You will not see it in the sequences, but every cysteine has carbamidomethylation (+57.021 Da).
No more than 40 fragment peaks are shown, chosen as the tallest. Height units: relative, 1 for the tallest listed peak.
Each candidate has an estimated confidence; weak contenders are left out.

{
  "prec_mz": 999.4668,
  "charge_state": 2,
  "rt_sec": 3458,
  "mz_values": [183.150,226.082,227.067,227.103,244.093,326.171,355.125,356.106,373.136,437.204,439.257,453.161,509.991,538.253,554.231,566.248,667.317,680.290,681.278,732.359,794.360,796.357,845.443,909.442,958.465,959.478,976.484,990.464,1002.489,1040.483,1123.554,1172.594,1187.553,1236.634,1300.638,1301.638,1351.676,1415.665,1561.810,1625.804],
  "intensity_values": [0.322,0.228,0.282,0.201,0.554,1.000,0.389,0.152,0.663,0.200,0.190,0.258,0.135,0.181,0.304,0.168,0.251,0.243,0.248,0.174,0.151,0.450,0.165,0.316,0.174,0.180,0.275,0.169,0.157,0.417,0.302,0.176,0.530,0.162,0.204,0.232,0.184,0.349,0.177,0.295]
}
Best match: QDEPIDLFMIEIMEM(ox)K
Probability: 55%
Close rivals: QDEPIDLFMIEIM(ox)EMK, probability 45%
Positional isomers that this scan does not fully resolve.
Source protein: T-complex protein 1 subunit zeta (CCT6A, P40227)
Measured neutral mass: 1996.919 Da
Assigned peaks (best match): 326.171 (int PID); 373.136 (b3); 244.093 (b2); 1187.553 (y9); 796.357 (y6); 1040.483 (y8); 355.125 (b3-H2O); 1415.665 (y11); 909.442 (y7); 554.231 (y4); 1123.554 (y9-CH4SO); 1625.804 (y13); 227.067 (b2-NH3); 976.484 (y8-CH4SO); 453.161 (b4-NH3); 667.317 (y5); 681.278 (b6-NH3); 680.290 (b6-H2O); 1301.638 (y10 iso1); 226.082 (b2-H2O); 1300.638 (y10); 227.103 (int EP); 439.257 (int PIDL); 1561.810 (y13-CH4SO); 732.359 (y6-CH4SO); 990.464 (precursor-H2O++); 566.248 (b5-NH3); 845.443 (y7-CH4SO); 1236.634 (y10-CH4SO); 356.106 (b3-NH3); 794.360 (b7-NH3)

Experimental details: This sample is of Homo sapiens origin. The digest was prepared with trypsin. For these spectra the fragmentation method was HCD.